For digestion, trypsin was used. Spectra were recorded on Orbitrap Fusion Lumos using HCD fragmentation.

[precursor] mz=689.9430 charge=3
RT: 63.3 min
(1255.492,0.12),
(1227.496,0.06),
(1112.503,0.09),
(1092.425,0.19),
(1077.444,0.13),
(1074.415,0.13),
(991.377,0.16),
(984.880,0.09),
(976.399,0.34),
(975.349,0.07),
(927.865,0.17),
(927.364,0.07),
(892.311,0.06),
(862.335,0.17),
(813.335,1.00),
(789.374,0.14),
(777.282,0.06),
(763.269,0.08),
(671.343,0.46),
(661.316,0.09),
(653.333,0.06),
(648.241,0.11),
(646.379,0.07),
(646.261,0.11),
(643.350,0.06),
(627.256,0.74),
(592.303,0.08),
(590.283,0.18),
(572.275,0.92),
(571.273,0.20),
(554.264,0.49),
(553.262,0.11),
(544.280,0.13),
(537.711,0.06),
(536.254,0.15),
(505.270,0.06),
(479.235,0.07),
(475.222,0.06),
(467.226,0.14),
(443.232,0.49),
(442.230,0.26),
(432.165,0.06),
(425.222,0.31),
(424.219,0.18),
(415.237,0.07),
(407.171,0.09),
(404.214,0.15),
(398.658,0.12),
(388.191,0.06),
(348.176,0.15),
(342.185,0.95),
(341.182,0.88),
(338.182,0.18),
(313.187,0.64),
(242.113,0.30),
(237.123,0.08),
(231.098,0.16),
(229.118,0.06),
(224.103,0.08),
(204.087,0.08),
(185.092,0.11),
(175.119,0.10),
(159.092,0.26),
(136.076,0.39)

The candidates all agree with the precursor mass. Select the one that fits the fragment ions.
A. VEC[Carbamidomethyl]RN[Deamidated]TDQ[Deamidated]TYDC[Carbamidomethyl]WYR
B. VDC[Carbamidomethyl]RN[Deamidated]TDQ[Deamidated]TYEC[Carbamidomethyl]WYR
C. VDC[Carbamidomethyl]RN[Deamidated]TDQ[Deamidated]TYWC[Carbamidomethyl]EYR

C = VDC[Carbamidomethyl]RN[Deamidated]TDQ[Deamidated]TYWC[Carbamidomethyl]EYR. Compare the matched b and y ions: 4 for A, 13 for B and 15 for C.

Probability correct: 99%
Ion assignments: 175.119 y1, 338.182 y2, 467.226 y3, 627.256 y4, 813.335 y5, 407.171 y5²⁺, 976.399 y6, 1077.444 y7, 927.364 y13²⁺, 984.880 y14²⁺, 646.261 b5, 862.335 b7, 991.377 b8, 1092.425 b9, 1255.492 b10, 398.658 y5-NH3²⁺, 1074.415 b9-H2O, 537.711 b9-H2O²⁺, 1227.496 a10, 432.165 internal-DC[Carbamidomethyl]R, 136.076 immonium Y, 159.092 immonium W